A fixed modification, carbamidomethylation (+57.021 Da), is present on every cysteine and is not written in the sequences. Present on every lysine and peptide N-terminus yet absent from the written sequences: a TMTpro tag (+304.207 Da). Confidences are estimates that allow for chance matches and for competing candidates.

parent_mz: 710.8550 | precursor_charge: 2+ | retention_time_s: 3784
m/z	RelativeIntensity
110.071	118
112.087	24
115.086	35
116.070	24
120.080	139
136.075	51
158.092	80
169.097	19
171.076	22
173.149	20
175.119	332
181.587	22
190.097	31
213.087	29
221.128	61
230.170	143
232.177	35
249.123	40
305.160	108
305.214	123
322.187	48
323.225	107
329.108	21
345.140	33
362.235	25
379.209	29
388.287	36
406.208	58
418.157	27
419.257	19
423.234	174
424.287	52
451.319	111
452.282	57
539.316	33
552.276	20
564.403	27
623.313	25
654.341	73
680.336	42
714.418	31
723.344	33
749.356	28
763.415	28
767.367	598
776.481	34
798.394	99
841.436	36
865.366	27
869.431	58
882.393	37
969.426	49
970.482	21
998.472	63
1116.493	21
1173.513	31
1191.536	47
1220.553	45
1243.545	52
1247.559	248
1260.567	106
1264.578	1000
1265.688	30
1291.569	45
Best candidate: FSDSGAETFR
Estimated confidence: 0.99
Not ruled out: n/a
PTMs: only the fixed ones | Molecular formula: C56[13C]7H94N14[15N]2O21 | Intensity explained: 48% | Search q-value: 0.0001 | Protein match: Capping protein-inhibiting regulator of actin dynamics (Cracd, Q5PR69) | Position in protein: 799-808 | Measured neutral mass: 1419.695 Da | Stretches of unproven order: none
Ion assignments: 112.087 is immonium R-NH3, 120.080 is immonium F, 158.092 is y1-NH3, 175.119 is y1, 221.128 is int TF-CO, 249.123 is int TF, 305.160 is y2-NH3, 305.214 is tag ion, 322.187 is y2, 345.140 is int SGAE, 406.208 is y3-NH3, 423.234 is y3, 424.287 is a1, 452.282 is b1, 539.316 is b2, 552.276 is y4, 623.313 is y5, 654.341 is b3, 680.336 is y6, 749.356 is y7-H2O, 767.367 is y7, 798.394 is b5, 841.436 is a6, 865.366 is y8-NH3, 869.431 is b6, 882.393 is y8, 969.426 is y9, 970.482 is a7, 998.472 is b7

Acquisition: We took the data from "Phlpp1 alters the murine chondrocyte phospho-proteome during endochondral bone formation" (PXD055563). The sample comes from Mus musculus. Conditions of this sample: material: chondrocytes; extract: total protein (unenriched); fraction: 10. Proteolysis was carried out with trypsin. Acquisition instrument: Orbitrap Fusion Lumos.